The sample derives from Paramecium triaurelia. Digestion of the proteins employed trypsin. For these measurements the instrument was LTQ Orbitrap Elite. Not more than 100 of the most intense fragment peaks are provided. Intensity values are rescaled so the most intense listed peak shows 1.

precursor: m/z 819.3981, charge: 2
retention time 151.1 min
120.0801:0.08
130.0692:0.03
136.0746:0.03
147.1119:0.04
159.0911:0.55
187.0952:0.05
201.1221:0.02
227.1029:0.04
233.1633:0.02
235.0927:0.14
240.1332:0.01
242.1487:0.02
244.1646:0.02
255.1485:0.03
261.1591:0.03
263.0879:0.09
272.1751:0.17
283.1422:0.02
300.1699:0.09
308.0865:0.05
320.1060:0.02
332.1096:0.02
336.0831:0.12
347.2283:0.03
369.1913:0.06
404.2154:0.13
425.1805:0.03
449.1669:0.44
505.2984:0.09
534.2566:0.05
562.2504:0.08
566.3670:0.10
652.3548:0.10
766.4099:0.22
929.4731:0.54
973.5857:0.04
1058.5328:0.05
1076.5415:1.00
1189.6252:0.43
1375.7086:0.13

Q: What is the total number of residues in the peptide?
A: A total of 13 residues.

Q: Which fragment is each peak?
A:
y1: 147.1119
y3: 347.2283
y5: 505.2984
y7: 766.4099
y8: 929.4731
y9: 1076.5415
y10: 1189.6252
y11: 1375.7086
b2: 263.0879
b3: 449.1669
b4: 562.2504
y9-H2O: 1058.5328
a2: 235.0927
a4: 534.2566
internal-SI: 201.1221
internal-LF-CO: 233.1633
internal-LF: 261.1591
internal-WL-CO: 272.1751
internal-WL: 300.1699
internal-C[+45.9877]W-CO: 308.0865
internal-C[+45.9877]W: 336.0831
internal-FYN: 425.1805
imm F: 120.0801
imm Y: 136.0746
imm W: 159.0911

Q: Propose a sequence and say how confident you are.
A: {"LC[+45.9877]WLFYNFTGSIK": 0.99}

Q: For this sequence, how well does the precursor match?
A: Calculation gives m/z 819.3964, hence an error of +2.1 ppm.

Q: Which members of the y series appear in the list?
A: y1, y3, y5, y7, y8, y9, y10 and y11.